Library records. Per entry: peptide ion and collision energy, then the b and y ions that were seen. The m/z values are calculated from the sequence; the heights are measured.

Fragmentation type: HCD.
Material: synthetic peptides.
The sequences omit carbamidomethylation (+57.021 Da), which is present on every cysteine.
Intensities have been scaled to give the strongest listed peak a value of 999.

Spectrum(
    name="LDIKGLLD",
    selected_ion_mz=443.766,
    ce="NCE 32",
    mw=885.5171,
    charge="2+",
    msms=[(134.0448,849,"y_1"),(229.1183,480,"b_2"),(247.1288,270,"y_2"),(342.2024,70,"b_3"),(470.2973,100,"b_4"),(527.3188,719,"b_5"),(545.3293,470,"y_5"),(640.4028,999,"b_6"),(658.4134,480,"y_6"),(753.4869,80,"b_7"),(773.4404,539,"y_7")]
)

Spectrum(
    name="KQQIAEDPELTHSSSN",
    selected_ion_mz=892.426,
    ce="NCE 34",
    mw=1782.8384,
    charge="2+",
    msms=[(133.0608,40,"y_1"),(220.0928,90,"y_2"),(257.1608,290,"b_2"),(385.2194,380,"b_3"),(394.1569,60,"y_4"),(498.3035,220,"b_4"),(531.2158,739,"y_5"),(569.3406,140,"b_5"),(632.2634,460,"y_6"),(695.8517,70,"b_12++"),(698.3832,150,"b_6"),(739.3677,160,"b_13++"),(745.3475,190,"y_7"),(813.4101,679,"b_7"),(826.3997,40,"b_15++"),(874.3901,90,"y_8"),(971.4429,999,"y_9"),(1039.5055,130,"b_9"),(1086.4698,120,"y_10"),(1152.5895,120,"b_10"),(1215.5125,80,"y_11"),(1253.6372,160,"b_11"),(1286.5496,200,"y_12"),(1399.6335,80,"y_13")]
)

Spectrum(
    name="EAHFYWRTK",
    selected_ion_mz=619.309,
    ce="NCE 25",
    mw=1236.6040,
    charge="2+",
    msms=[(338.1459,300,"b_3"),(485.2143,100,"b_4"),(519.2694,999,"y_7++"),(546.2565,100,"b_8++"),(554.7880,200,"y_8++"),(590.3409,200,"y_4"),(753.4042,400,"y_5"),(900.4727,400,"y_6")]
)

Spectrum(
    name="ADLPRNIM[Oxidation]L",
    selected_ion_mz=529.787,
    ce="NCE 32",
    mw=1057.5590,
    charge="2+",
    msms=[(132.1019,90,"y_1"),(187.0713,160,"b_2"),(279.1373,170,"y_2"),(300.1554,80,"b_3"),(334.1797,20,"b_6++"),(380.2127,100,"y_6++"),(390.7218,40,"b_7++"),(392.2214,20,"y_3"),(436.7548,30,"y_7++"),(553.3093,30,"b_5"),(662.3654,40,"y_5"),(667.3522,220,"b_6"),(759.4182,999,"y_6"),(780.4363,380,"b_7"),(872.5023,100,"y_7"),(927.4717,140,"b_8"),(987.5292,30,"y_8")]
)

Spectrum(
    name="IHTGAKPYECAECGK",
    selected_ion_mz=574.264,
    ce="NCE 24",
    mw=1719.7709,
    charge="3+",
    msms=[(251.1503,340,"b_2"),(352.1979,60,"b_3"),(364.1649,20,"y_3"),(499.2587,10,"b_9++"),(557.2206,50,"y_9++"),(564.2446,20,"y_5"),(621.2681,20,"y_10++"),(679.3139,10,"b_12++"),(685.2974,150,"y_12++"),(724.2753,30,"y_6"),(735.8212,999,"y_13++"),(804.3507,20,"y_14++"),(853.3179,20,"y_7"),(1113.4340,60,"y_9")]
)

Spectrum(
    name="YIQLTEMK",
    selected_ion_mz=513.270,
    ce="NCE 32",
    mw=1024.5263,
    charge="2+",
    msms=[(147.1128,279,"y_1"),(277.1547,372,"b_2"),(278.1533,593,"y_2"),(405.2133,232,"b_3"),(407.1959,174,"y_3"),(431.7388,35,"y_7++"),(508.2436,488,"y_4"),(621.3276,662,"y_5"),(749.3862,999,"y_6"),(862.4703,290,"y_7")]
)

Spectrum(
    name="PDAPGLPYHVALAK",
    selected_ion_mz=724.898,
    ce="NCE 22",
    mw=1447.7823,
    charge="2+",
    msms=[(147.1128,30,"y_1"),(213.0870,150,"b_2"),(218.1499,80,"y_2"),(284.1241,430,"b_3"),(381.1768,30,"b_4"),(402.2711,30,"y_4"),(438.1983,20,"b_5"),(501.3395,20,"y_5"),(551.2824,310,"b_6"),(583.3400,539,"y_11++"),(616.3271,30,"b_12++"),(618.8586,999,"y_12++"),(638.3984,20,"y_6"),(651.8457,70,"b_13++"),(676.3721,30,"y_13++"),(898.5145,699,"y_8"),(1011.5986,30,"y_9"),(1068.6200,110,"y_10"),(1165.6729,559,"y_11"),(1231.6470,30,"b_12"),(1236.7100,20,"y_12")]
)

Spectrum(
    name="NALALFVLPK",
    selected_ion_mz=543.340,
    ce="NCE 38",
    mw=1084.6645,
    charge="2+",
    msms=[(147.1128,120,"y_1"),(186.0873,559,"b_2"),(244.1656,999,"y_2"),(299.1714,460,"b_3"),(357.2496,310,"y_3"),(370.2085,80,"b_4"),(456.3181,80,"y_4"),(483.2926,20,"b_5"),(603.3865,150,"y_5"),(716.4705,150,"y_6"),(787.5076,240,"y_7"),(900.5917,110,"y_8")]
)

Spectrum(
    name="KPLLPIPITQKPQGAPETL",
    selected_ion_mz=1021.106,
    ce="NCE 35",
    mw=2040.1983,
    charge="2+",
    msms=[(132.1019,30,"y_1"),(226.1550,260,"b_2"),(233.1496,90,"y_2"),(339.2391,519,"b_3"),(362.1922,20,"y_3"),(452.3231,999,"b_4"),(459.2449,420,"y_4"),(530.2820,40,"y_5"),(549.3759,130,"b_5"),(587.3035,20,"y_6"),(662.4600,340,"b_6"),(690.3801,20,"y_13++"),(759.5127,10,"b_7"),(791.9876,20,"b_15++"),(812.4149,350,"y_8"),(872.5968,50,"b_8"),(940.5098,100,"y_9"),(973.6445,20,"b_9"),(1068.5684,20,"y_10"),(1101.7030,50,"b_10"),(1169.6161,40,"y_11"),(1229.7980,50,"b_11"),(1379.7529,90,"y_13")]
)

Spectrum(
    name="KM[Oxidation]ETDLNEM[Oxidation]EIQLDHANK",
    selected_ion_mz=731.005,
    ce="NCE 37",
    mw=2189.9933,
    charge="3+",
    msms=[(147.1128,263,"y_1"),(261.1557,421,"y_2"),(276.1376,158,"b_2"),(332.1928,473,"y_3"),(405.1802,105,"b_3"),(413.2143,53,"y_7++"),(424.6945,53,"b_7++"),(469.2518,999,"y_4"),(489.2159,263,"b_8++"),(506.2279,158,"b_4"),(584.2787,579,"y_5"),(621.2549,736,"b_5"),(697.3628,579,"y_6"),(734.3389,579,"b_6"),(825.4213,579,"y_7"),(848.3818,473,"b_7"),(938.5054,526,"y_8"),(977.4244,368,"b_8"),(1067.5480,263,"y_9"),(1253.5024,53,"b_10")]
)

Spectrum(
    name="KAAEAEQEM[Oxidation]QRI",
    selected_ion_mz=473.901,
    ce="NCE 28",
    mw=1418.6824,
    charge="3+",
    msms=[(132.1019,70,"y_1"),(200.1394,60,"b_2"),(208.6344,10,"y_3++"),(236.1317,20,"b_5++"),(271.1765,140,"b_3"),(282.1521,150,"y_4++"),(288.2030,300,"y_2"),(300.6530,120,"b_6++"),(346.6734,60,"y_5++"),(364.6823,60,"b_7++"),(400.2191,490,"b_4"),(410.7027,100,"y_6++"),(416.2616,729,"y_3"),(429.2036,70,"b_8++"),(471.2562,999,"b_5"),(475.2240,40,"y_7++"),(502.7213,20,"b_9++"),(563.2970,819,"y_4"),(600.2988,739,"b_6"),(644.8011,100,"b_11++"),(692.3396,759,"y_5"),(728.3574,280,"b_7"),(820.3982,170,"y_6"),(857.4000,90,"b_8"),(949.4407,20,"y_7")]
)

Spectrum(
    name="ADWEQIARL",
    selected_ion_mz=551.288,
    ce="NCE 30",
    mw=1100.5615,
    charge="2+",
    msms=[(132.1019,20,"y_1"),(187.0713,140,"b_2"),(288.2030,190,"y_2"),(359.2401,509,"y_3"),(373.1506,200,"b_3"),(458.2560,210,"y_7++"),(472.3242,539,"y_4"),(485.7407,20,"b_8++"),(502.1932,120,"b_4"),(600.3828,999,"y_5"),(630.2518,60,"b_5"),(729.4254,899,"y_6"),(743.3359,30,"b_6"),(814.3730,10,"b_7"),(915.5047,270,"y_7"),(970.4741,20,"b_8"),(1030.5316,40,"y_8")]
)

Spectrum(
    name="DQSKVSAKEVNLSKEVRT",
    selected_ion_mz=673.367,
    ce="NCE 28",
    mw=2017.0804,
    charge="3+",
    msms=[(244.0928,749,"b_2"),(375.2350,500,"y_3"),(523.3036,250,"y_9++"),(558.2882,250,"b_5"),(719.4046,749,"y_6"),(730.9070,999,"y_13++"),(780.4412,999,"y_14++"),(844.4887,250,"y_15++"),(888.0047,749,"y_16++"),(946.5316,250,"y_8")]
)